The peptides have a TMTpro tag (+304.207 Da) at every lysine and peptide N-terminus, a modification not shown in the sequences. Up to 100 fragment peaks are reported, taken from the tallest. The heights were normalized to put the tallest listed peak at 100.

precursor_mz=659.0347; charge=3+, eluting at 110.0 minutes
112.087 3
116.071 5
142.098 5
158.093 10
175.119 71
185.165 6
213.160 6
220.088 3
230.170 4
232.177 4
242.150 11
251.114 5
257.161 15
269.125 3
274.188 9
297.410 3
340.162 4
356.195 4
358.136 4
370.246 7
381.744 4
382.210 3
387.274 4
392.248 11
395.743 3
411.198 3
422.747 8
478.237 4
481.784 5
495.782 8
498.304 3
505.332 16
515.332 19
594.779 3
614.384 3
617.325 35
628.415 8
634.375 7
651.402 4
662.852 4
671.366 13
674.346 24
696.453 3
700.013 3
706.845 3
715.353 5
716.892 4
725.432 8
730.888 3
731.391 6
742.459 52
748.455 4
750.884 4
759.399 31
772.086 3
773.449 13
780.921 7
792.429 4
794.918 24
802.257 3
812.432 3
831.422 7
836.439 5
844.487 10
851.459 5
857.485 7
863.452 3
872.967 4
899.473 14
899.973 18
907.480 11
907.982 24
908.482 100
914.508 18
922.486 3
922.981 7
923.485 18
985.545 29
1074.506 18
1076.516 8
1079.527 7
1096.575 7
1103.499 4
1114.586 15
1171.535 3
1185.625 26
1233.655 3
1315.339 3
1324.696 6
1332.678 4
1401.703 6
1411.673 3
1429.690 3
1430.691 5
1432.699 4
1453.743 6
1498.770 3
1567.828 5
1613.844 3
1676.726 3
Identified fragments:
112.087	immonium R-NH3
158.093	y1-NH3
175.119	y1
185.165	LV-CO internal
213.160	LV internal
242.150	LGA internal
257.161	y2-NH3
274.188	y2
356.195	NLGA internal
358.136	AGDN internal
370.246	y3-NH3
387.274	y3
392.248	b1
395.743	b4^2
422.747	b5-NH3^2
495.782	b6^2
498.304	y5-NH3
505.332	b2
515.332	y5
617.325	b9^2
628.415	y6
634.375	b3
662.852	y13-NH3^2
671.366	y13^2
674.346	b10^2
725.432	y7-NH3
730.888	b11^2
731.391	b11^2+i
742.459	y7
750.884	b12-NH3^2
759.399	b12^2
773.449	b4-NH3
792.429	y15^2
794.918	b13^2
844.487	b5-NH3
851.459	b14^2
857.485	y8
914.508	y9
985.545	y10
1096.575	y11-H2O
1114.586	y11
1185.625	y12
1324.696	y13-NH3
1453.743	y14-NH3
Likeliest peptide: SLERAEAGDNLGALVR
Probability: 99%
Mods: only the fixed ones
Calculated monoisotopic mass: 1974.0819 Da
Precursor mass error: +0.2 ppm
Intensity explained: 59%
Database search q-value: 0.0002
Protein: Elongation factor Tu, mitochondrial (Tufm, Q8BFR5)
Position in protein: 312-327
Organism: Mus musculus
Precursor neutral mass: 1974.082 Da
Order not shown by the fragments: none

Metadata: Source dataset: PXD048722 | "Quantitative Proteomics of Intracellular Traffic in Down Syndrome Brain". The sample material stems from Mus musculus. Experimental condition: strain: Ts65Dn x B6C3F1 offspring; material: cerebral cortex synaptic fraction; extract: Triton-insoluble synaptic fraction. Cleaved with trypsin. Acquisition was done on Orbitrap Fusion.